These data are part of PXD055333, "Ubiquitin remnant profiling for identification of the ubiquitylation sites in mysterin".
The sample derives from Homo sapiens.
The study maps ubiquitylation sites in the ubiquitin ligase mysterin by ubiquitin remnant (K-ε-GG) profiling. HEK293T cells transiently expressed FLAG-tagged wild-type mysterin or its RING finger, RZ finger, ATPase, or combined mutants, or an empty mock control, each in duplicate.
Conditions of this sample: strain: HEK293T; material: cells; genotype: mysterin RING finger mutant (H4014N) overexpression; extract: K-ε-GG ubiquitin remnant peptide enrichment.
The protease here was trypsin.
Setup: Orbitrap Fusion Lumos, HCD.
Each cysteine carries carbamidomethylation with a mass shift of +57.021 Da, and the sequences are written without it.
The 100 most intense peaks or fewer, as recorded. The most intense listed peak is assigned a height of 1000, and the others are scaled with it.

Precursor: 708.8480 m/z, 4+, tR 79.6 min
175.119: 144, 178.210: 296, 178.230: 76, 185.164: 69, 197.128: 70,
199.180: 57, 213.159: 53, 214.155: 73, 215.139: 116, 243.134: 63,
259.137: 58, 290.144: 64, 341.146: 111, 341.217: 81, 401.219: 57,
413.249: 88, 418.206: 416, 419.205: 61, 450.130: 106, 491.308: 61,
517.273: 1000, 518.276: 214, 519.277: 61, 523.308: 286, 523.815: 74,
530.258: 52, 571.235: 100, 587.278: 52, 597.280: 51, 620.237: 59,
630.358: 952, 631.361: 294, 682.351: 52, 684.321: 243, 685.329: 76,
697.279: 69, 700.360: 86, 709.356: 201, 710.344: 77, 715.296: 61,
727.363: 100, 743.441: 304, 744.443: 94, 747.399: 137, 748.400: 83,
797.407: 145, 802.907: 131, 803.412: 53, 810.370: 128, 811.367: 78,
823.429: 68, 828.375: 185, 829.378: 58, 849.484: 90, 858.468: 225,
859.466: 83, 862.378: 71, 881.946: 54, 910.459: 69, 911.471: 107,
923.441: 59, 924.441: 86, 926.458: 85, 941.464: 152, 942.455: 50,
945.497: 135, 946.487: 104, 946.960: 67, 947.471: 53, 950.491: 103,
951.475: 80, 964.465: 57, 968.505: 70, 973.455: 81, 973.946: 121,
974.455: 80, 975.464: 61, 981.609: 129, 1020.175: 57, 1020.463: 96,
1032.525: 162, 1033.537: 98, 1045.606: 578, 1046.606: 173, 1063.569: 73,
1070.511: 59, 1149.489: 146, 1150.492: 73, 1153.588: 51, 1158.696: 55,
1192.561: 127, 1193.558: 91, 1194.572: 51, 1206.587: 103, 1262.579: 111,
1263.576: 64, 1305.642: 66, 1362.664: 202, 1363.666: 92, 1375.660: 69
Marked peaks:
ion	m/z
y1	175.119
LV-CO internal	185.164
LV internal	213.159
EL-CO internal	215.139
EL internal	243.134
y4++	259.137
y2	290.144
PNE internal	341.146
LVQ internal	341.217
K(gg)GI internal	413.249
y3	418.206
y3 iso1	419.205
CSSD internal	450.130
y4	517.273
y4 iso1	518.276
y4 iso2	519.277
ESAK(gg) internal	530.258
PNETE internal	571.235
y5	630.358
y5 iso1	631.361
PNETEL internal	684.321
PNETEL internal iso1	685.329
b7-H2O	697.279
b7	715.296
y6	743.441
y6 iso1	744.443
y13++	802.907
y13++ iso1	803.412
b8-H2O	810.370
b8-H2O iso1	811.367
b8	828.375
b8 iso1	829.378
y7	858.468
y7 iso1	859.466
y15++	881.946
b9-H2O	923.441
b9-NH3	924.441
b9	941.464
y8	945.497
y9	1032.525
y9 iso1	1033.537
b10	1070.511
y10	1192.561
y10 iso1	1193.558
y10 iso2	1194.572
y11	1305.642
y12	1362.664
y12 iso1	1363.666
Sequences that fit: {"GSPNETELIESAK(gg)GICSSDILVQDR": "99%"}
PTMs: a diglycine remnant of ubiquitin on K13 | Formula: C116H194N34O46S | Bond coverage: 17 of 24 | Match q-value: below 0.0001 | Source protein: E3 ubiquitin-protein ligase RNF213 (RNF213, Q63HN8) | Protein positions: 2903-2927 | Order not fixed by the main ion series: G1-E7, S11-A12